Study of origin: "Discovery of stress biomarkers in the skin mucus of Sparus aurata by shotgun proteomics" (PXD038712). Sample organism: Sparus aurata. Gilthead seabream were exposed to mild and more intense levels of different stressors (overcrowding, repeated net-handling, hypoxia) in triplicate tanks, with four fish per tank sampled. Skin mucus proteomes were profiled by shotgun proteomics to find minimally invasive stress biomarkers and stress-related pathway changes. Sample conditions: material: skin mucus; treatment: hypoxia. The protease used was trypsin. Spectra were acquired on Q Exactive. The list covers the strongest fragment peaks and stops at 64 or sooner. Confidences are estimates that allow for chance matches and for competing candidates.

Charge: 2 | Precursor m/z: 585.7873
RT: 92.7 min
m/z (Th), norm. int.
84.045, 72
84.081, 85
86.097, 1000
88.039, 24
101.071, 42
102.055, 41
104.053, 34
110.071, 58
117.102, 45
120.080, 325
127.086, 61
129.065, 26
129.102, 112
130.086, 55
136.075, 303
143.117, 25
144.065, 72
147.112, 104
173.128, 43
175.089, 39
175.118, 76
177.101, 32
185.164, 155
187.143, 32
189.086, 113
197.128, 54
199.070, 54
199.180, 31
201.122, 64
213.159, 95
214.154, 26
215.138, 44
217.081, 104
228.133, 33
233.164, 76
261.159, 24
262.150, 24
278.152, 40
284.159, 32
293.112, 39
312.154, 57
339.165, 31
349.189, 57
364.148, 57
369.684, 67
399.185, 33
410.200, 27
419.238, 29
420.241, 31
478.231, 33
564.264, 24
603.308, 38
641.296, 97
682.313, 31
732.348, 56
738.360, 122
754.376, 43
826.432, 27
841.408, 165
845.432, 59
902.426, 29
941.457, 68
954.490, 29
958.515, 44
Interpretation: DTISIYEAMK - very strong, 99%
Modified residues: none
Theoretical neutral mass: 1169.5638 Da
Precursor mass error: -3.2 ppm
Matched intensity: 60%
Protein: Plectin b (LOC115567390, A0A671WSJ2)
Measured neutral mass: 1169.560 Da
Labelled peaks: 86.097 (Imm-L/I) | 136.075 (Imm-Y) | 841.408 (y7) | 189.086 (a2) | 129.102 (y1-H2O) | 147.112 (y1) | 217.081 (b2) | 641.296 (y5) | 84.081 (Imm-K-NH3) | 84.045 (Imm-E-H2O) | 201.122 (internal IS) | 364.148 (internal YEA) | 349.189 (y3) | 312.154 (b3-H2O) | 130.086 (y1-NH3) | 199.070 (b2-H2O) | 197.128 (internal TI-H2O) | 215.138 (internal TI) | 173.128 (internal IS-CO) | 754.376 (y6) | 102.055 (Imm-E) | 278.152 (y2) | 293.112 (internal YE) | 104.053 (Imm-M) | 478.231 (y4) | 399.185 (b4-H2O) | 187.143 (internal TI-CO) | 954.490 (y8) | 88.039 (a1)